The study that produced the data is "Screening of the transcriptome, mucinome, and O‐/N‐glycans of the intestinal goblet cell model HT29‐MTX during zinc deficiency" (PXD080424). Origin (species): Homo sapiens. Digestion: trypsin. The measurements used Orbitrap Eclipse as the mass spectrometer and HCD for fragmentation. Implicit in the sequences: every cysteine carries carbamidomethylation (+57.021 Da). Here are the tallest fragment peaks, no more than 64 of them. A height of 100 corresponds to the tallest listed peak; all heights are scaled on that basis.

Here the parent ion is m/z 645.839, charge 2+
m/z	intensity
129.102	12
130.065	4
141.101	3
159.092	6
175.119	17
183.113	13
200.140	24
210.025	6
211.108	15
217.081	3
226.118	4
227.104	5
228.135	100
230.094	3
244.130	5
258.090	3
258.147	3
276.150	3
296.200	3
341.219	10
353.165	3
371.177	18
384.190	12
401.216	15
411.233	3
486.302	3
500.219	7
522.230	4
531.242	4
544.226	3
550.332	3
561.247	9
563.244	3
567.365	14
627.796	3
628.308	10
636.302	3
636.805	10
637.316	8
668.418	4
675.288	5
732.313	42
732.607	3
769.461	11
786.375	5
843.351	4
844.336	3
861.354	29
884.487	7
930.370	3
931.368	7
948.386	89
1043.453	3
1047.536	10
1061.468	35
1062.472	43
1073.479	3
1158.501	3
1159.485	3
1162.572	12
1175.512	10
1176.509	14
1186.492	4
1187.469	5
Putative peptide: KDYDTTPPVVR
Conf.: 90%
Runners-up: none
PTMs: none | Elemental formula: C57H91N15O19 | Calculated mass: 1289.6616 Da | Backbone bonds with an ion: 7 of 10 | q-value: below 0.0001 | Protein: Complement C3 (C3, Q2UVX4) | Residues: 1243-1253 | Organism: Bos taurus
Ion assignments: 175.119 y_1, 567.365 y_5, 1162.572 y_10, 769.461 y_7, 1047.536 y_9, 637.316 precursor-NH3^2+, 884.487 y_8, 244.130 b_2, 227.104 b_2-NH3, 226.118 b_2-H2O, 668.418 y_6, 550.332 y_5-NH3
Likely co-fragmented peptide: INISEGNCPER [z=2] - 228.135 b_2, 341.219 b_3, 401.216 y_3, 561.247 y_4, 675.288 y_5, 732.313 y_6, 861.354 y_7, 948.386 y_8, 1061.468 y_9, 1175.512 y_10